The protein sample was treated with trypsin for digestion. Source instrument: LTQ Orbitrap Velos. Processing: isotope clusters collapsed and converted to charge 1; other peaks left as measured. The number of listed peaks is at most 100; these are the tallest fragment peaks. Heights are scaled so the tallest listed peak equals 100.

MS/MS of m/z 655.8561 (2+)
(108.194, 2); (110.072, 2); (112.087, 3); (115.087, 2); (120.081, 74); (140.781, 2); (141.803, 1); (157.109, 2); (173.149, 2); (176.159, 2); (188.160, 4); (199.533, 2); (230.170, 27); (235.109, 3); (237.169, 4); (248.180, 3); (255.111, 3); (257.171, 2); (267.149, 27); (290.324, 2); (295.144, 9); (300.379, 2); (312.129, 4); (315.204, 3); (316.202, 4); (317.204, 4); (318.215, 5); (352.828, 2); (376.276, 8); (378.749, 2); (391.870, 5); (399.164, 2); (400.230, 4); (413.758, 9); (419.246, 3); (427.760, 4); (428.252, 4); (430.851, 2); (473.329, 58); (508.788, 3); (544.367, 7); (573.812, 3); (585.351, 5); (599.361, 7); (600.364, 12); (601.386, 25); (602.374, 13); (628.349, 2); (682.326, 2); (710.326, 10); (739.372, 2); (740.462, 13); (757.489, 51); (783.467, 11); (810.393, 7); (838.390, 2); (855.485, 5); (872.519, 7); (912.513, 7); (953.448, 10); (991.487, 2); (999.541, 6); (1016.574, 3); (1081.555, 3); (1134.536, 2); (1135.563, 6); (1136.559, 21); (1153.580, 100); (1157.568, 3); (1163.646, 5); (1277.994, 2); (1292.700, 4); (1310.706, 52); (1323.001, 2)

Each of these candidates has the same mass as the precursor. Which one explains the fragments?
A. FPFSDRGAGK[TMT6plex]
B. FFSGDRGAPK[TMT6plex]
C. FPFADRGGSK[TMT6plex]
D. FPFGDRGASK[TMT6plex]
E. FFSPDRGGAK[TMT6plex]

Option: B; peptide: FFSGDRGAPK[TMT6plex]. The counts of b and y ions that match are 2 for A, 12 for B, 2 for C, 2 for D and 5 for E.

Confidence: 99%
Peak annotations: imm F = 120.081 | y2 = 473.329 | parent = 1310.706 | y5 = 757.489 | a2 = 267.149 | whole tag = 230.170 | y4 = 601.386 | y5-NH3 = 740.462 | b6 = 710.326 | b2 = 295.144 | y1 = 376.276 | y7-NH3 = 912.513 | a8 = 810.393 | y6 = 872.519 | y3 = 544.367 | y8-NH3 = 999.541 | y9 = 1163.646 | y6-NH3 = 855.485 | y6-H2O++ = 427.760 | y6-NH3++ = 428.252 | imm R-NH3 = 112.087 | int FS = 235.109 | y8++ = 508.788 | y9-NH3++ = 573.812 | y8 = 1016.574 | b8 = 838.390